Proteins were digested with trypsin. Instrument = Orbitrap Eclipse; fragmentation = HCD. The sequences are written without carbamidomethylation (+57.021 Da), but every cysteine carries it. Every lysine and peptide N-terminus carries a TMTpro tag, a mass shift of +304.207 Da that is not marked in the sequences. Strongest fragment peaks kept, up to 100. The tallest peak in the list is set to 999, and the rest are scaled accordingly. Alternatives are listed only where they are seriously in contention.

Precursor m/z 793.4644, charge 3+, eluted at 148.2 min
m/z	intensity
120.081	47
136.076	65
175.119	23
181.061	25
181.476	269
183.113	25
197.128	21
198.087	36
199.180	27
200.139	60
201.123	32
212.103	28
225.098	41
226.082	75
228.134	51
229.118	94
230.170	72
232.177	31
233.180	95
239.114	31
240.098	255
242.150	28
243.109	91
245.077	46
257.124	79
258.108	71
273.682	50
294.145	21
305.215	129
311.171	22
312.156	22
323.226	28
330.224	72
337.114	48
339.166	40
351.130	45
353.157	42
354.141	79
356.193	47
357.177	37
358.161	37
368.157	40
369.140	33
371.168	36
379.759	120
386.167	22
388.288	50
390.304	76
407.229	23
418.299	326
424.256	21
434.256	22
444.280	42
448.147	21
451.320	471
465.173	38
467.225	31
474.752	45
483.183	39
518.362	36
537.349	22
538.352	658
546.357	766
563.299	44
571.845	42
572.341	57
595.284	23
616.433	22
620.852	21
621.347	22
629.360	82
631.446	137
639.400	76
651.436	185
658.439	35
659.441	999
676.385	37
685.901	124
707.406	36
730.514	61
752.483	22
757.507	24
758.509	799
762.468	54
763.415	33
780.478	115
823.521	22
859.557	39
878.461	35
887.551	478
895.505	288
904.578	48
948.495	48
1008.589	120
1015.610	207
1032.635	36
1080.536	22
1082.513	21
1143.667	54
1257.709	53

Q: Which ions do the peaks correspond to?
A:
y1	451.320
y2	538.352
y3	651.436
y4	780.478
y5	895.505
y6	1008.589
b1	418.299
b2	546.357
b3	659.441
b4	758.509
b5	887.551
b6	1015.610
b7	1143.667
b8	1257.709
y4-18	762.468
a1	390.304
a2	518.362
a3	631.446
a4	730.514
a5	859.557
int. LS-18	183.113
int. NL-28	200.139
int. LS	201.123
int. NL	228.134
int. VE	229.118
int. EQ-18	240.098
int. QI	242.150
int. QN	243.109
int. DE	245.077
int. QQ	257.124
int. EQ	258.108
int. VEQ-18	339.166
int. QNL	356.193
int. VEQ	357.177
int. IDE	358.161
int. EQQ-18	368.157
int. QQN	371.168
int. EQQ	386.167
tag ion	305.215

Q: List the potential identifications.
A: LQIVEQQNLIDELSK
Confidence: firm

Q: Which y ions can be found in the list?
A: y1, y2, y3, y4, y5 and y6.

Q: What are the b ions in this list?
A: b1, b2, b3, b4, b5, b6, b7 and b8.